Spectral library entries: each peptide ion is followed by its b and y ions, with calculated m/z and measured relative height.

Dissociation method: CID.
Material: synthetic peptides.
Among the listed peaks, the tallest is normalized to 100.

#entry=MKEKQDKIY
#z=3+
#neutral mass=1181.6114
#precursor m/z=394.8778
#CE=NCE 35
|M/Z|Int. [%]|Annotation|
|:-:|:-:|:-:|
|182.0812|21|y1|
|259.1438|2|b4++|
|260.1427|5|b2|
|295.1652|5|y2|
|323.1731|4|b5++|
|333.6765|6|y5++|
|389.1853|58|b3|
|423.2602|4|y3|
|444.7340|9|b7++|
|462.2453|37|y7++|
|501.2761|33|b8++|
|517.2803|19|b4|
|526.2928|100|y8++|
|538.2871|6|y4|
|666.3457|2|y5|
|760.3658|1|b6|

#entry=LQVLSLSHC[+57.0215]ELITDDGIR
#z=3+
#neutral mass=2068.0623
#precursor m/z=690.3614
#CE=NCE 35
|M/Z|Int. [%]|Annotation|
|:-:|:-:|:-:|
|242.1499|12|b2|
|341.2183|8|b3|
|345.2245|4|y3|
|395.2087|3|y7++|
|454.3024|3|b4|
|460.2514|6|y4|
|519.7737|1|b9++|
|541.3344|2|b5|
|575.2784|19|y5|
|584.2950|21|b10++|
|596.2874|2|y10++|
|640.8370|42|b11++|
|654.4185|3|b6|
|664.8168|3|y11++|
|676.3260|51|y6|
|697.3790|3|b12++|
|708.3328|7|y12++|
|747.9029|11|b13++|
|764.8749|7|y13++|
|789.4101|25|y7|
|805.4163|3|b14++|
|808.3909|20|y14++|
|862.9298|2|b15++|
|864.9329|41|y15++|
|878.5094|1|b8|
|891.4406|2|b16++|
|902.4942|5|y8|
|914.4671|100|y16++|
|978.4964|2|y17++|
|1167.5826|4|b10|
|1280.6667|6|b11|

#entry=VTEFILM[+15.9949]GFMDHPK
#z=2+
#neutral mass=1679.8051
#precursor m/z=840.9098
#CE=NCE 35
|M/Z|Int. [%]|Annotation|
|:-:|:-:|:-:|
|244.1656|3|y2|
|330.1660|3|b3|
|381.2245|6|y3|
|416.1945|1|y7++|
|477.2344|7|b4|
|496.2514|6|y4|
|546.2543|5|y9++|
|590.3184|14|b5|
|602.7963|3|y10++|
|627.2919|3|y5|
|676.3305|32|y11++|
|703.4025|19|b6|
|719.3307|28|b12++|
|740.8518|18|y12++|
|767.8571|12|b13++|
|774.3604|7|y6|
|791.3756|12|y13++|
|831.3818|100|y7|
|850.4379|2|b7|
|907.4594|2|b8|
|978.4172|61|y8|
|1054.5278|9|b9|
|1091.5012|69|y9|
|1185.5682|4|b10|
|1204.5853|16|y10|
|1300.5952|4|b11|
|1351.6537|6|y11|
|1437.6542|29|b12|
|1480.6963|2|y12|
|1534.7069|5|b13|

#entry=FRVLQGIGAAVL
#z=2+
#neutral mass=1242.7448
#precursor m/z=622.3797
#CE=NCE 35
|M/Z|Int. [%]|Annotation|
|:-:|:-:|:-:|
|231.1703|5|y2|
|302.2074|2|y3|
|304.1768|2|b2|
|403.2452|2|b3|
|430.2660|6|y5|
|471.7796|7|b9++|
|507.2982|36|b10++|
|516.3293|16|b4|
|543.3501|50|y6|
|548.8455|12|y11++|
|556.8324|100|b11++|
|600.3715|26|y7|
|644.3879|10|b5|
|701.4093|3|b6|
|728.4301|4|y8|
|814.4934|27|b7|
|841.5142|1|y9|
|871.5148|5|b8|
|940.5826|2|y10|
|942.5519|11|b9|
|1013.5891|23|b10|
|1096.6837|3|y11|
|1112.6575|3|b11|

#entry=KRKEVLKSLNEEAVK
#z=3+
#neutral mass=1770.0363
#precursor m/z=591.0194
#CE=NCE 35
|M/Z|Int. [%]|Annotation|
|:-:|:-:|:-:|
|246.1812|3|y2|
|285.2033|2|b2|
|317.2183|6|y3|
|321.2083|2|b5++|
|377.7503|13|b6++|
|401.7189|1|y7++|
|413.2983|4|b3|
|441.7978|70|b7++|
|445.2349|2|y8++|
|446.2609|9|y4|
|485.3138|7|b8++|
|509.2824|22|y9++|
|542.3409|40|b4|
|565.8244|7|y10++|
|575.3035|14|y5|
|598.8773|3|b10++|
|615.3586|9|y11++|
|641.4093|12|b5|
|663.3986|17|b11++|
|679.8799|3|y12++|
|689.3464|20|y6|
|727.9199|18|b12++|
|743.9274|6|y13++|
|754.4934|62|b6|
|763.4385|34|b13++|
|802.4305|19|y7|
|812.9727|100|b14++|
|821.9780|8|y14++|
|882.5883|6|b7|
|889.4625|64|y8|
|1017.5575|8|y9|

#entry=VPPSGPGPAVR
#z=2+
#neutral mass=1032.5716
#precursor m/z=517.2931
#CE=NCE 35
|M/Z|Int. [%]|Annotation|
|:-:|:-:|:-:|
|197.1284|10|b2|
|381.2133|2|b4|
|419.2325|19|y9++|
|438.2347|4|b5|
|467.7589|100|y10++|
|499.2987|2|y5|
|596.3515|6|y6|
|653.3729|4|y7|
|740.4050|3|y8|
|837.4577|62|y9|

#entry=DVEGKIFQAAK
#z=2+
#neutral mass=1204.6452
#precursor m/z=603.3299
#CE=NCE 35
|M/Z|Int. [%]|Annotation|
|:-:|:-:|:-:|
|215.1026|17|b2|
|218.1499|7|y2|
|289.1870|12|y3|
|344.1452|8|b3|
|401.1667|8|b4|
|403.2502|5|y7++|
|417.2456|11|y4|
|431.7609|43|y8++|
|459.2400|1|b8++|
|494.7585|2|b9++|
|496.2822|63|y9++|
|529.2617|11|b5|
|530.2771|8|b10++|
|545.8164|100|y10++|
|564.3140|69|y5|
|642.3457|20|b6|
|677.3981|88|y6|
|789.4141|10|b7|
|805.4930|18|y7|
|862.5145|93|y8|
|917.4727|7|b8|
|988.5098|11|b9|
|991.5571|47|y9|
|1059.5470|23|b10|